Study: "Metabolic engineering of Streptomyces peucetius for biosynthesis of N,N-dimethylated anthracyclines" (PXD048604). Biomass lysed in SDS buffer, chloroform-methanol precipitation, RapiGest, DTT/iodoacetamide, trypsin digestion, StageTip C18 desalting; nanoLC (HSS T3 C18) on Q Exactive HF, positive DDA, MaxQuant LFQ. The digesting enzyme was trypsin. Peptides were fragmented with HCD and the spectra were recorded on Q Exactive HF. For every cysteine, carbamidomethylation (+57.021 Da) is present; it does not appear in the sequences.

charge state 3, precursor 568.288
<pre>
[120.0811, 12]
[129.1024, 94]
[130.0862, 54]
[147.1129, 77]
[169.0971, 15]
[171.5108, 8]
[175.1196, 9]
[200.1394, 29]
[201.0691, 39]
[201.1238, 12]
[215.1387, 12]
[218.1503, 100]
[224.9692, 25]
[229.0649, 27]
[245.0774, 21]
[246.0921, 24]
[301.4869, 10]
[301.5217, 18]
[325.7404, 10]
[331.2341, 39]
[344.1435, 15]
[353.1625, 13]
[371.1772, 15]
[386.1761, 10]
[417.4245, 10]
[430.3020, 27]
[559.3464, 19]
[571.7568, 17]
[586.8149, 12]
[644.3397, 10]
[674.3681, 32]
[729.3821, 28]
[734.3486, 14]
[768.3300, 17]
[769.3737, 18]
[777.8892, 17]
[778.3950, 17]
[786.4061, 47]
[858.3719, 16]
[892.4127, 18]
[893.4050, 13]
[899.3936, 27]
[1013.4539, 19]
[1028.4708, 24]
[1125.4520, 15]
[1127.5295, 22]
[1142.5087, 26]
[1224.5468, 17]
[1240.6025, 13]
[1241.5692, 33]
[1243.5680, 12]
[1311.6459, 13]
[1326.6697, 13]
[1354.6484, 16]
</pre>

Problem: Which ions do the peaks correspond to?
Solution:
- 129.1024: y1-H2O
- 130.0862: y1-NH3
- 147.1129: y1
- 200.1394: y2-H2O
- 201.1238: y2-NH3
- 218.1503: y2
- 229.0649: b2-NH3
- 245.0774: int(DE)
- 246.0921: b2
- 331.2341: y3
- 344.1435: int(DLD)
- 386.1761: int(DRN)
- 430.3020: y4
- 559.3464: y5
- 586.8149: y10++
- 644.3397: y11++
- 674.3681: y6
- 729.3821: y13++
- 734.3486: b13-H2O++
- 777.8892: y14-NH3++
- 778.3950: y14-NH3++ 13C
- 786.4061: y14++

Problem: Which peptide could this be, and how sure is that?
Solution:
  MNGIDRNDLDEVIAK - 99%

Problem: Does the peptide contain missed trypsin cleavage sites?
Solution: Yes; the enzyme missed 1, after R6.